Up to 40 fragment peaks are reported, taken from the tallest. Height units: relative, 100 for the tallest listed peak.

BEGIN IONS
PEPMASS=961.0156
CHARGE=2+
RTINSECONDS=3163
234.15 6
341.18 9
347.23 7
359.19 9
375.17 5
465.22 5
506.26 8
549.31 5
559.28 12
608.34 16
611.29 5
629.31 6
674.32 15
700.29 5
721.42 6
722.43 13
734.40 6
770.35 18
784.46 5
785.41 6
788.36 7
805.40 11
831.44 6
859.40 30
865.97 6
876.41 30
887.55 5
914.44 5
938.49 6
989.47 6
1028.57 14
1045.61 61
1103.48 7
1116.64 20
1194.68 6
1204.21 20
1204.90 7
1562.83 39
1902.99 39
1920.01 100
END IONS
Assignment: SASIFANNAPGGIINFISK (confidence 90%)
Formula: C87H137N23O26 | Calculated monoisotopic mass: 1920.0105 Da | Cleavages seen: 8 of 18 | Precursor neutral mass: 1920.017 Da | Peptide ends: one end was not made by the enzyme
Annotation:
mz,ion
234.15,y2
341.18,b4-H2O
347.23,y3
359.19,b4
506.26,b5
559.28,b6-H2O
608.34,y5
674.32,b7-NH3
721.42,y6
788.36,b8-NH3
859.40,b9-NH3
876.41,b9
1028.57,y10-NH3
1045.61,y10
1116.64,y11
1562.83,y15

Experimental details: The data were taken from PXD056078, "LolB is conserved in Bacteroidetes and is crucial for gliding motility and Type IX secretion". Taxonomy: Flavobacterium johnsoniae. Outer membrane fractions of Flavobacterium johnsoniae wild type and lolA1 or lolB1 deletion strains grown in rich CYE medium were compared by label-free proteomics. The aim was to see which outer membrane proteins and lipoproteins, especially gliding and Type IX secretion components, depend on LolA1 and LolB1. The proteins had been digested by trypsin. Run on timsTOF Pro.